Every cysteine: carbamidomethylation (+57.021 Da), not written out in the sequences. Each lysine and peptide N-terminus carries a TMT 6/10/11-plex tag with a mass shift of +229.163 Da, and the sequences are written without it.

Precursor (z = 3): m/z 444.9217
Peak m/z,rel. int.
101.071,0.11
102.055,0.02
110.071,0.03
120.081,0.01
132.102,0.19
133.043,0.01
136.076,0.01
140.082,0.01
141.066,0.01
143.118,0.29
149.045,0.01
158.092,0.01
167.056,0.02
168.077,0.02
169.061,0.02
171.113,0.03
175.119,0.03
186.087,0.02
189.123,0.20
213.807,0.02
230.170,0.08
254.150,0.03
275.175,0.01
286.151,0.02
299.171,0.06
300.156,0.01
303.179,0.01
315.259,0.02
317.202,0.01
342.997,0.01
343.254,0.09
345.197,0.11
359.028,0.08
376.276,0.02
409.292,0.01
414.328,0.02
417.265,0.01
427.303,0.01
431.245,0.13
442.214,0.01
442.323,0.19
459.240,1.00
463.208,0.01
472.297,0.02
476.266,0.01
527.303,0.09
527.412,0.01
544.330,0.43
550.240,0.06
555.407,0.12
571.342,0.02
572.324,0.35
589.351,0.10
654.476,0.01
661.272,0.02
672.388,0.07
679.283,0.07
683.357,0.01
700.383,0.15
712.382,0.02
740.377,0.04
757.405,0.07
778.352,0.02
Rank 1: LVIVESCQR 0.99
Precursor mass error: -0.1 ppm
Matched intensity: 20%
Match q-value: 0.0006
Protein: Potassium-transporting ATPase alpha chain 1 (ATP4A, P20648)
Protein positions: 710-718
Species: Homo sapiens
Precursor neutral mass: 1331.743 Da
Peak annotations: 101.071 is immonium Q, 102.055 is immonium E, 133.043 is immonium C(cam), 158.092 is y1-NH3, 175.119 is y1, 230.170 is whole tag, 286.151 is y2-NH3, 303.179 is y2, 315.259 is a1, 343.254 is b1, 414.328 is a2, 442.323 is b2, 463.208 is y3, 527.412 is a3, 550.240 is y4, 555.407 is b3, 654.476 is b4, 661.272 is y5-H2O, 679.283 is y5, 778.352 is y6

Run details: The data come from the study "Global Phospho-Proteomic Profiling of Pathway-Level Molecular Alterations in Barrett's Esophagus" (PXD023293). Species sampled: Homo sapiens. Experimental condition: material: esophageal biopsy; multiplexed: Barrett's esophagus, paired adjacent normal and non-Barrett's control biopsies. Digestion protease: trypsin. Recorded on Q Exactive HF-X. Charge deconvolution was applied to those fragments whose charge was readable.